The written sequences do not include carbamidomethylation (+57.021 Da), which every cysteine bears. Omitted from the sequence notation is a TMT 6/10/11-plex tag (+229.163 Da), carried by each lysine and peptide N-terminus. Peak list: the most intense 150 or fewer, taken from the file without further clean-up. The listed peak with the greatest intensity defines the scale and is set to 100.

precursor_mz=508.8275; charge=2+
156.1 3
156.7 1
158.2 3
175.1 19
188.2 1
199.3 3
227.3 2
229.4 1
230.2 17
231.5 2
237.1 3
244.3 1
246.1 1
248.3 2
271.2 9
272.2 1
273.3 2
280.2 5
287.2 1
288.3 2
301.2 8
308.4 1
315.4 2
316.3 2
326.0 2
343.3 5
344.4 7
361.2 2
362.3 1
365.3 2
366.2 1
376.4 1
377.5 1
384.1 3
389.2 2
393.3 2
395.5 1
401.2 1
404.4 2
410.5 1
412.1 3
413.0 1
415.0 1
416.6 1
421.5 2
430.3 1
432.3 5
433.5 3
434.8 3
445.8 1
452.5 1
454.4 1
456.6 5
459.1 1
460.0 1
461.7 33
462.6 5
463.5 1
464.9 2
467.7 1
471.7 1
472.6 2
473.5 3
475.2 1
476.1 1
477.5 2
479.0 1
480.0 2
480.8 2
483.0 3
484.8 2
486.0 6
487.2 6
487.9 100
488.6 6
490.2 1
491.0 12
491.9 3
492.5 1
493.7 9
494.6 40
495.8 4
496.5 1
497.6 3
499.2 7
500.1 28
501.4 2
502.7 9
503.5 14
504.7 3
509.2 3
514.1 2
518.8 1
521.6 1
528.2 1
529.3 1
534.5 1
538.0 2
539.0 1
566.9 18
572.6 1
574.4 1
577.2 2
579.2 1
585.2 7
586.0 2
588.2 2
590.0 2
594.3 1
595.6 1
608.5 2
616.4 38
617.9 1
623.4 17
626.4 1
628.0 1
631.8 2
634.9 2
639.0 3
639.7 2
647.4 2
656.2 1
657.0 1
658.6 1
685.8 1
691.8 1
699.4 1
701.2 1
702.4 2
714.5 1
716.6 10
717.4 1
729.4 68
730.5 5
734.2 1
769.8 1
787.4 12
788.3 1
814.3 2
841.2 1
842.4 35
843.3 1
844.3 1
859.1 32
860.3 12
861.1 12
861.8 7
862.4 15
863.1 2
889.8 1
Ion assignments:
729.4	b5
616.4	b4
842.4	b6
500.1	parent-H2O²⁺
175.1	y1
503.5	b3
716.6	y6
271.2	y2-NH3
301.2	b1
432.3	b2
730.5	b5 M+1
158.2	y1-NH3
288.3	y2
273.3	a1
843.3	b6 M+1
717.4	y6 M+1
Best hit: AMAILLR 0.98
Modified residues: only the fixed ones
Elemental formula: C43[13C]4H86N11[15N]O10S
Theoretical neutral mass: 1015.6415 Da
Mass error: -1.0 ppm
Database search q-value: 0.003
Taxon: Mus musculus
Measured neutral mass: 1015.640 Da

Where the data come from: Sampled organism(s): Mus musculus. Protease: trypsin. The technique used to fragment the peptides was CID. Expect fragment mass errors of up to 0.5 m/z.